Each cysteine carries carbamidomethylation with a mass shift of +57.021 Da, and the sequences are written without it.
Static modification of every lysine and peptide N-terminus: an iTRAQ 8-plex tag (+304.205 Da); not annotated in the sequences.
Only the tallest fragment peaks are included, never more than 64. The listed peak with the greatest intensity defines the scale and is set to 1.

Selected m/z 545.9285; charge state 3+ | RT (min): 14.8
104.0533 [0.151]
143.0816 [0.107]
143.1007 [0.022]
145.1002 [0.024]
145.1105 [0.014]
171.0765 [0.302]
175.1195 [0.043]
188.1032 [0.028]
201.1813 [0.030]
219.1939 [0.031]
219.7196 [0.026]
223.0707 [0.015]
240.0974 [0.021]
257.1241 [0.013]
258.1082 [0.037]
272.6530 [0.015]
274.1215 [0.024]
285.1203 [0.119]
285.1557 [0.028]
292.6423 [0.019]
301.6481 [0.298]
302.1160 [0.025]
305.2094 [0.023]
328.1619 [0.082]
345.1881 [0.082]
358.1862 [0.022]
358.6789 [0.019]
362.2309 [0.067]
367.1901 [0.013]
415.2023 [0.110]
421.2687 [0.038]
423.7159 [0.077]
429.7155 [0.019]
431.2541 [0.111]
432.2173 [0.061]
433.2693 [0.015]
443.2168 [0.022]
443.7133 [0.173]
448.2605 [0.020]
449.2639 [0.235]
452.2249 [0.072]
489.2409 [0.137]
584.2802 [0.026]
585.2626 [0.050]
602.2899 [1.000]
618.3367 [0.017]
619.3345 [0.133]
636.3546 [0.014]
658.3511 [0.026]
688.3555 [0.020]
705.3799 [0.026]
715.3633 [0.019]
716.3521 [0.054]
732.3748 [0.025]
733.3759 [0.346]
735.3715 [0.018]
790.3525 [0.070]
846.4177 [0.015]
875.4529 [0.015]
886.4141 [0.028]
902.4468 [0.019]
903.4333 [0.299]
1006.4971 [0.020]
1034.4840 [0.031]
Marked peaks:
* 104.0533 = imm. M
* 143.0816 = int(P[Oxidation]G-CO)
* 171.0765 = int(P[Oxidation]G)
* 175.1195 = y1
* 240.0974 = int(SP[Oxidation]G-H2O)
* 258.1082 = int(SP[Oxidation]G)
* 285.1203 = int(P[Oxidation]GN)
* 292.6423 = y6-H2O^2+
* 301.6481 = y6^2+
* 302.1160 = int(P[Oxidation]GM)
* 305.2094 = whole tag
* 328.1619 = y3-NH3
* 345.1881 = y3
* 362.2309 = b1
* 421.2687 = a2
* 431.2541 = b2-H2O
* 432.2173 = y4
* 449.2639 = b2
* 489.2409 = y5
* 584.2802 = y6-H2O
* 585.2626 = y6-NH3
* 602.2899 = y6
* 619.3345 = b4
* 705.3799 = a5
* 715.3633 = b5-H2O
* 716.3521 = b5-NH3
* 733.3759 = b5
* 790.3525 = y8
* 846.4177 = b6
* 875.4529 = a7
* 886.4141 = b7-NH3
* 903.4333 = b7
* 1006.4971 = a8
* 1034.4840 = b8
Proposed sequence: GSP[Oxidation]GNP[Oxidation]GMP[Oxidation]GSP[Oxidation]GR (confidence 75%); else other (confidence 25%)

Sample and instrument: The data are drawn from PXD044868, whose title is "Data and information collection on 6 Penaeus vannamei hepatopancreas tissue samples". The sample originates from Penaeus vannamei. Shrimp (Penaeus vannamei) were injected with dsRNA against interferon regulatory factor (PvIRF) or control EGFP dsRNA, then infected with white spot syndrome virus 12 h later. Hepatopancreas was collected 12 h after infection, pooled into three subgroups per group, and profiled by iTRAQ quantitative proteomics. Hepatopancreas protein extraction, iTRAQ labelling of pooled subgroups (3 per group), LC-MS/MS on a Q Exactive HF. Sample details: material: hepatopancreas; treatment: white spot syndrome virus infection; time: 12 h post infection. Cleavage enzyme: trypsin. Run on Q Exactive HF.